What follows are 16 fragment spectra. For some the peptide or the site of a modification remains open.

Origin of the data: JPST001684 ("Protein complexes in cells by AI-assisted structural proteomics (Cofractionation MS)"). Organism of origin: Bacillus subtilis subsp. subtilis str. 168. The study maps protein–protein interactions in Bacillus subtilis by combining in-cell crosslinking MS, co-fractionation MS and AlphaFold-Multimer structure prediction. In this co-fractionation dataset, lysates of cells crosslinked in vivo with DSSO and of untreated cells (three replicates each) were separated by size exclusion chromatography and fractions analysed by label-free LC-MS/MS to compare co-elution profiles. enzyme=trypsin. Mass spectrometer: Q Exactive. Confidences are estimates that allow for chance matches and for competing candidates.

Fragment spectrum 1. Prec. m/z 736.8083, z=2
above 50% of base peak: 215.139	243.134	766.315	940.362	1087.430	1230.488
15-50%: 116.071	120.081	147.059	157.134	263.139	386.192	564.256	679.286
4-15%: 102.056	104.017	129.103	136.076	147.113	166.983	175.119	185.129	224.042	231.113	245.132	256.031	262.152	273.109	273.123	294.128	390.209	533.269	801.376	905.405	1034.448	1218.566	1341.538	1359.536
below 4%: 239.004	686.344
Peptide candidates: {"IEE[+14.0157]FC[+71.0371]SDC[+71.0371]QSR": "toss-up, 40%"}
Ions assigned:
mz,ion
175.12,y1+
262.15,y2+
390.21,y3+
564.26,y4+
679.29,y5+
766.32,y6+
940.36,y7+
1087.43,y8+
1230.49,y9+
1359.54,y10+
243.13,b2+
386.19,b3+
215.14,a2+
273.11,int EE[+14.0157]
102.06,immonium E
120.08,immonium F

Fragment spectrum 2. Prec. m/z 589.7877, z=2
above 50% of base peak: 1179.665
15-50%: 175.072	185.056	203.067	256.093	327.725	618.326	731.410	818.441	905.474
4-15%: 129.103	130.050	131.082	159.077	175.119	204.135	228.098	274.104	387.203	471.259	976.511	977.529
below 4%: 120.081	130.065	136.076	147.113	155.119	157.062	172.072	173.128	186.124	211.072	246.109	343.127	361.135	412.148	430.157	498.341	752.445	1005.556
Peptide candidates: {"DSASSIFN(-17.03)GIGK": "likely, 70%"}
Ions assigned:
mz,ion
147.11,y1+
204.14,y2+
471.26,y5+
618.33,y6+
731.41,y7+
818.44,y8+
905.47,y9+
976.51,y10+
203.07,b2+
274.10,b3+
361.14,b4+
129.10,y1-H2O+
186.12,y2-H2O+
185.06,b2-H2O+
256.09,b3-H2O+
343.13,b4-H2O+
430.16,b5-H2O+
175.07,a2+
246.11,a3+
131.08,int SA-CO
159.08,int SA
120.08,immonium F

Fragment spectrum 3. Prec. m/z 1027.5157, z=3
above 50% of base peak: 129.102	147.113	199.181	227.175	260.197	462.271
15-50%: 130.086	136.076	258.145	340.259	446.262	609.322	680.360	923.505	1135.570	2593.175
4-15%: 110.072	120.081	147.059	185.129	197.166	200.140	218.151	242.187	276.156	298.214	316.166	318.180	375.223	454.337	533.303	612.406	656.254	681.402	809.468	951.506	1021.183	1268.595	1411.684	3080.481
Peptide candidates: {"MEKILIFGHQNPDTDTIC[+71.0371]SAIAYADLK selected as M+2": "very likely, 85%"}
From protein: Manganese-dependent inorganic pyrophosphatase (ppaC, P37487)
Protein positions: 1-27
Ions assigned:
mz,ion
147.11,y1+
260.20,y2+
375.22,y3+
446.26,y4+
609.32,y5+
680.36,y6+
951.51,y9+
129.10,y1-H2O+
130.09,y1-NH3+
242.19,y2-H2O+
1021.18,precursor-NH3+++
318.18,int IFG
340.26,int ILI
110.07,immonium H
120.08,immonium F
136.08,immonium Y

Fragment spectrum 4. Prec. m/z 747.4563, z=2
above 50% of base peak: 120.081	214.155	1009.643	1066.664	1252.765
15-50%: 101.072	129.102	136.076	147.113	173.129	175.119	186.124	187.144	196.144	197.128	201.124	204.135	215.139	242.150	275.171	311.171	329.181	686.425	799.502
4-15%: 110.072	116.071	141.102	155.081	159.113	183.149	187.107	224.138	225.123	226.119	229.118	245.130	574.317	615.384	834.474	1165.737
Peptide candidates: {"QLSVGPLLAE(+14.02)AIIR": "very likely, 85%"}
Modifications: methylation on E10
Explained intensity: 60%
From protein: Ribose-phosphate pyrophosphokinase (prs, P14193)
Protein positions: 292-305
Order taken from the database: Q1-L2, P6-L7, E10-I13
Ions assigned:
mz,ion
175.12,y1+
615.38,y5+
686.43,y6+
799.50,y7+
1009.64,y9+
1066.66,y10+
1165.74,y11+
1252.77,y12+
242.15,b2+
329.18,b3+
224.14,b2-H2O+
225.12,b2-NH3+
311.17,b3-H2O+
101.07,a1+
214.16,a2+
155.08,int GP
159.11,int SV-CO
173.13,int LS-CO
187.11,int SV
201.12,int LS

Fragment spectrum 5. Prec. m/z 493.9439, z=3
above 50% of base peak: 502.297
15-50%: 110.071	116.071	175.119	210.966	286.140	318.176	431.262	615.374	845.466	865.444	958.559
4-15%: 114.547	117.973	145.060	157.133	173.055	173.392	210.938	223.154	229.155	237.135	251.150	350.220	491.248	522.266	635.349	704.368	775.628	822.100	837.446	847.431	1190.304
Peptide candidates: {"DGLVHISE(+14.02)LALE(+14.02)R": "very likely, 90%"}
Modifications: methylation on E8 and methylation on E12
Explained intensity: 76%
From protein: Polyribonucleotide nucleotidyltransferase (pnp, P50849)
Protein positions: 647-659
Order taken from the database: D1-G2, V4-H5, S7-E8
Ions assigned:
mz,ion
175.12,y1+
318.18,y2+
431.26,y3+
502.30,y4+
615.37,y5+
845.47,y7+
958.56,y8+
173.06,b2+
286.14,b3+
522.27,b5+
635.35,b6+
865.44,b8+
704.37,b7-H2O+
847.43,b8-H2O+
145.06,a2+
837.45,a8+
223.15,int HI-CO
237.14,int VH
251.15,int HI
350.22,int LVH
110.07,immonium H

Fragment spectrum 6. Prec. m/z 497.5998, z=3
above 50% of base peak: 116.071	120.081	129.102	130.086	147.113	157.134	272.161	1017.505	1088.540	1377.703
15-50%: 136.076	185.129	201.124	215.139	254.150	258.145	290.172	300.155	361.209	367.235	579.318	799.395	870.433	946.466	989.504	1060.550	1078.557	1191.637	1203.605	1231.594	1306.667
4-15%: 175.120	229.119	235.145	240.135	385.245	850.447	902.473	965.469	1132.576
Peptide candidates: {"IADLLDRDAFAE(+14.02)K": "very likely, 90%"}
Modifications: methylation on E12
Explained intensity: 61%
From protein: Adenylosuccinate synthetase (purA, P29726)
Protein positions: 147-159
Order taken from the database: R7-D8, A9-F10
Ions assigned:
mz,ion
147.11,y1+
290.17,y2+
361.21,y3+
579.32,y5+
850.45,y7+
965.47,y8+
1078.56,y9+
1191.64,y10+
1306.67,y11+
1377.70,y12+
185.13,b2+
300.16,b3+
129.10,y1-H2O+
130.09,y1-NH3+
1060.55,y9-H2O+
157.13,a2+
272.16,a3+
201.12,int DL-CO
229.12,int DL
120.08,immonium F

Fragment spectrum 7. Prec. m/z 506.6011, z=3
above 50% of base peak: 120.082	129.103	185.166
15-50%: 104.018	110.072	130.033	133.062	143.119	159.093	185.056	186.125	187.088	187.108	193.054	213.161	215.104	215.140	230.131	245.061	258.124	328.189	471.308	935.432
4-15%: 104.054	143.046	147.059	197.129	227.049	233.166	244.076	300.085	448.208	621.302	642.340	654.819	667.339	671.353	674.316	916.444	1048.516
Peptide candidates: {"VIAWLEETKN(+0.98)GEK": "toss-up, 55%"}
Ions assigned:
mz,ion
448.21,y4+
935.43,y8+
1048.52,y9+
213.16,b2+
129.10,y1-H2O+
185.17,a2+
159.09,immonium W

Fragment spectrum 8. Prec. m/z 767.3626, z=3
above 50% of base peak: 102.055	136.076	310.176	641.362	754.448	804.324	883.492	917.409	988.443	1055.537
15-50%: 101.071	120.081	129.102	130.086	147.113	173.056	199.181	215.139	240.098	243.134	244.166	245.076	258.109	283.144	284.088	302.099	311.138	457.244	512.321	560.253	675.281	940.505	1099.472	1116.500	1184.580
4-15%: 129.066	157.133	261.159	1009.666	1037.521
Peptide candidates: {"ERLIELEGDEQALEDCFYK": "very likely, 90%"}
From protein: Phosphoglucomutase (pgcA, P18159)
Protein positions: 22-40
Ions assigned:
mz,ion
147.11,y1+
310.18,y2+
457.24,y3+
560.25,y4+
675.28,y5+
804.32,y6+
917.41,y7+
988.44,y8+
1116.50,y9+
512.32,b4+
641.36,b5+
754.45,b6+
883.49,b7+
940.51,b8+
1055.54,b9+
1184.58,b10+
129.10,y1-H2O+
130.09,y1-NH3+
1099.47,y9-NH3+
1037.52,b9-H2O+
102.06,a1+
173.06,int GD
215.14,int IE-CO
240.10,int EQ-H2O
243.13,int IE
245.08,int DE
258.11,int EQ
283.14,int FY-CO
284.09,int EGD-H2O
302.10,int EGD
311.14,int FY
101.07,immonium Q
120.08,immonium F
136.08,immonium Y

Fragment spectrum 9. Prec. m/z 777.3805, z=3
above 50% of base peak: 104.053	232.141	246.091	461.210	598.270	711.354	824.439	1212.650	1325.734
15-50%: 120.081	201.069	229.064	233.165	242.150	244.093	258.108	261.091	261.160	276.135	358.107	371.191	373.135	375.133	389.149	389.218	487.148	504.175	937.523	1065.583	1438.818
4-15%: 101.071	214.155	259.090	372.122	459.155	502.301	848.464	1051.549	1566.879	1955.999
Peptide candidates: {"MNEEMEQIIFQIILHGGN(+0.98)GR": "near certain, 98%"}
Modifications: deamidation on N18
Explained intensity: 95%
From protein: Lichenan-specific phosphotransferase enzyme IIA component (licA, P46319)
Protein positions: 1-20
Order taken from the database: M1-N2, G16-N18, G19-R20
Ions assigned:
mz,ion
232.14,y2+
461.21,y5+
598.27,y6+
711.35,y7+
824.44,y8+
937.52,y9+
1065.58,y10+
1212.65,y11+
1325.73,y12+
1438.82,y13+
1566.88,y14+
848.46,y15++
1956.00,y17+
246.09,b2+
375.13,b3+
504.18,b4+
229.06,b2-NH3+
358.11,b3-NH3+
487.15,b4-NH3+
214.16,int QI-CO
233.17,int IF-CO
242.15,int QI
244.09,int NE
258.11,int EQ
259.09,int EE
261.09,int EM
261.16,int IF
276.14,int FQ
371.19,int EQI
373.14,int NEE
389.15,int MEQ
389.22,int IFQ
502.30,int QIIF
101.07,immonium Q
104.05,immonium M
120.08,immonium F

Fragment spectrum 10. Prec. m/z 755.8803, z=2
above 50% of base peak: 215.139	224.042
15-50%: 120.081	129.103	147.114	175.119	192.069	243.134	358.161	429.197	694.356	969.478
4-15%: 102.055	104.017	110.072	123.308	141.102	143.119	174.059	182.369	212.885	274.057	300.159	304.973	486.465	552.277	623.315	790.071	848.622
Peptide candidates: no confident match

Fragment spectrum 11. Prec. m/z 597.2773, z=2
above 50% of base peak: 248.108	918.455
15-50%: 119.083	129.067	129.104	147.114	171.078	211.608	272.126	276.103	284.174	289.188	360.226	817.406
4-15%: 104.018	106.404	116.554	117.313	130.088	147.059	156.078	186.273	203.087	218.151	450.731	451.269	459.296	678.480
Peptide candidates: {"TC[+71.0371]TDQDVAAAK": "very likely, 90%"}
From protein: Manganese-dependent inorganic pyrophosphatase (ppaC, P37487)
Protein positions: 157-167
Ions assigned:
mz,ion
147.11,y1+
218.15,y2+
289.19,y3+
360.23,y4+
459.30,y5+
817.41,y8+
918.46,y9+
276.10,b2+
129.10,y1-H2O+
130.09,y1-NH3+
450.73,y9-H2O++
248.11,a2+

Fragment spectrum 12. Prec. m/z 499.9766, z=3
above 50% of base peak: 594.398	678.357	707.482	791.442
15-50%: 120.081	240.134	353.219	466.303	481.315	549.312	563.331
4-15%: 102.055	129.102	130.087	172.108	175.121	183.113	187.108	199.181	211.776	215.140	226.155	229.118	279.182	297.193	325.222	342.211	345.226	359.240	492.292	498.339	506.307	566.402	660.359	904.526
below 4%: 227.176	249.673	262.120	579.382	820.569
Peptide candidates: no reliable match

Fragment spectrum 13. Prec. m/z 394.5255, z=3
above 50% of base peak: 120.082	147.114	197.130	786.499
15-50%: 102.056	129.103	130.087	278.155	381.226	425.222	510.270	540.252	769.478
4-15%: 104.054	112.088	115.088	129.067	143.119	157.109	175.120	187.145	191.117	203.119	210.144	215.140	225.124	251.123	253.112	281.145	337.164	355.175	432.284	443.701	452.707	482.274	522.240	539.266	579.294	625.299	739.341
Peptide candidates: {"ELREN(+0.98)NFMK": "likely, 75%", "ELRENN(+0.98)FMK": "long shot, 25%"}
The fragments leave the site open.
From protein: Large ribosomal subunit protein uL14 (rplN, P12875)
Protein positions: 105-113
Ions assigned under the best match:
mz,ion
147.11,y1+
278.16,y2+
425.22,y3+
539.27,y4+
452.71,b7++
129.10,y1-H2O+
130.09,y1-NH3+
522.24,y4-NH3+
225.12,b2-H2O+
381.23,b3-H2O+
191.12,b3-H2O++
510.27,b4-H2O+
625.30,b5-H2O+
739.34,b6-H2O+
443.70,b7-H2O++
102.06,a1+
215.14,a2+
104.05,immonium M
112.09,immonium R-NH3
120.08,immonium F

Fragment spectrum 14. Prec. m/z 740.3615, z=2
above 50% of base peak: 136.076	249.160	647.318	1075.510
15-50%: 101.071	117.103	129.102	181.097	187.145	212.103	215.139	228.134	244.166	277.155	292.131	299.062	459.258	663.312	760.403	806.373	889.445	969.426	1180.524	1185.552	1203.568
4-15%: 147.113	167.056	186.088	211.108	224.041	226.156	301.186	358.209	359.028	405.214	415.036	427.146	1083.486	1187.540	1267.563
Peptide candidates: {"IYQGEELGMTNPK": "near certain, 99%"}
Modifications: none
Explained intensity: 69%
From protein: Trehalose-6-phosphate hydrolase (treA, P39795)
Protein positions: 364-376
Order taken from the database: I1-Y2, G4-E5, G8-M9
Ions assigned:
mz,ion
147.11,y1+
244.17,y2+
358.21,y3+
459.26,y4+
647.32,y6+
760.40,y7+
889.45,y8+
1075.51,y10+
1203.57,y11+
277.16,b2+
405.21,b3+
129.10,y1-H2O+
226.16,y2-H2O+
1185.55,y11-H2O+
249.16,a2+
186.09,int QG
212.10,int NP
292.13,int YQ
101.07,immonium Q
136.08,immonium Y

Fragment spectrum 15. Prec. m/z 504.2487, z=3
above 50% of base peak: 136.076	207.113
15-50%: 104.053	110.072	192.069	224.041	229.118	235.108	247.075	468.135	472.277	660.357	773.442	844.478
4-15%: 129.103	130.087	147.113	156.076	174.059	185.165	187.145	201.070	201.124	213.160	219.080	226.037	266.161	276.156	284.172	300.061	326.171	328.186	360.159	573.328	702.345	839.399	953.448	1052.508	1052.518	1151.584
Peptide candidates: {"MDLVVNHTSTEHK": "near certain, 99%"}
Modifications: none
Explained intensity: 35%
From protein: Trehalose-6-phosphate hydrolase (treA, P39795)
Protein positions: 100-112
Order taken from the database: M1-D2, T8-T10
Ions assigned:
mz,ion
147.11,y1+
284.17,y2+
207.11,y3++
702.35,y6+
839.40,y7+
953.45,y8+
1052.51,y9+
1151.58,y10+
247.08,b2+
360.16,b3+
129.10,y1-H2O+
130.09,y1-NH3+
266.16,y2-H2O+
219.08,a2+
328.19,int DLV
104.05,immonium M
110.07,immonium H

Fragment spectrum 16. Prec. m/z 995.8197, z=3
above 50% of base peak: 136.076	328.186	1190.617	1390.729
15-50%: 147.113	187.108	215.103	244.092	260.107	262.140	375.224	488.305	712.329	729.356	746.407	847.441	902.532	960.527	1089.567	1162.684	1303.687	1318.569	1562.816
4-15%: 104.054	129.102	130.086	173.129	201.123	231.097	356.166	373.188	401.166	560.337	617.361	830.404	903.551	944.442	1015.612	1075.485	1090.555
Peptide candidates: {"QMIENLTNMQDYLSITELTEEILDK selected as M+1": "near certain, 99%"}
Modifications: none
Explained intensity: 73%
From protein: ATP-dependent DNA helicase PcrA (pcrA, O34580)
Protein positions: 466-490
Order taken from the database: Q1-M2, E4-L6, Q10-D11, Y12-L13
Ions assigned:
mz,ion
147.11,y1+
262.14,y2+
375.22,y3+
488.31,y4+
617.36,y5+
746.41,y6+
847.44,y7+
960.53,y8+
1089.57,y9+
1190.62,y10+
1303.69,y11+
1390.73,y12+
260.11,b2+
373.19,b3+
729.36,b6+
830.40,b7+
944.44,b8+
1075.49,b9+
1318.57,b11+
129.10,y1-H2O+
130.09,y1-NH3+
356.17,b3-NH3+
712.33,b6-NH3+
173.13,int LS-CO
201.12,int LS
231.10,int TE
244.09,int EN
104.05,immonium M
136.08,immonium Y